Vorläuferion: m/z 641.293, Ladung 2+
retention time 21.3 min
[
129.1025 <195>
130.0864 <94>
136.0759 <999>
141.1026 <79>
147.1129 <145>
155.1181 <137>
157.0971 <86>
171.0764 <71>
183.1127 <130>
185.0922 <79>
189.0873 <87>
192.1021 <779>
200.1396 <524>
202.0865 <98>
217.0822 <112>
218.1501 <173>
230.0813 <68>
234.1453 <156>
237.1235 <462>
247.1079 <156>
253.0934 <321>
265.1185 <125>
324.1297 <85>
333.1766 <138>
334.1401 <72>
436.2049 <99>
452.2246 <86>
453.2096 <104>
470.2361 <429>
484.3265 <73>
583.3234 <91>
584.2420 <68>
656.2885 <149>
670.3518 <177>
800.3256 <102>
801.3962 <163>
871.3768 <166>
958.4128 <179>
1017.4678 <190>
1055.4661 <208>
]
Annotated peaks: y1 +K = 147.1129 | y2 +A = 218.1501 | y3 +D = 333.1766 | y4 +H = 470.2361 | y5 +I = 583.3234 | y6 +S = 670.3518 | y7 +M = 801.3962 | y9 +SE = 1017.4678 | b2 +YT = 265.1185 | y1-H2O = 129.1025 | y1-NH3 = 130.0864 | y2-H2O = 200.1396 | y4-H2O = 452.2246 | y4-NH3 = 453.2096 | b2-H2O = 247.1079 | b3-H2O = 334.1401 | a2 = 237.1235 | int(TS-H2O) = 171.0764 | int(TS) = 189.0873 | int(SE) = 217.0822 | int(HD) = 253.0934 | int(HDA) = 324.1297 | imm Y = 136.0759
Possible peptides:
1. YTSEMSIHDAK [0.99]
Chemical formula: C54H84N14O20S
Theoretical neutral mass: 1280.5707 Da
Bond coverage: 8 of 10
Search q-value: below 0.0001
Taxon: Proteus mirabilis
Neutral mass: 1280.571 Da
Residues the ladder does not order: Y1-T2, S3-E4
Likely interfering peptide: NLPSSQGYSDSK (2+), giving y2 = 234.1453 | y4 = 436.2049 | y6 = 656.2885 | y8 = 871.3768 | y9 = 958.4128 | y10 = 1055.4661

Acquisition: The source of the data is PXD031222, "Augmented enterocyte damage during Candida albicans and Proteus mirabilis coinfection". Organisms in this study: Candida albicans and Proteus mirabilis HI4320. Experimental condition: strain: HI4320; medium: KBM cell culture medium; treatment: none (unconditioned medium); time: 5 h. Proteins were subjected to digestion with trypsin. The mass spectrometer used for acquisition was Q Exactive HF.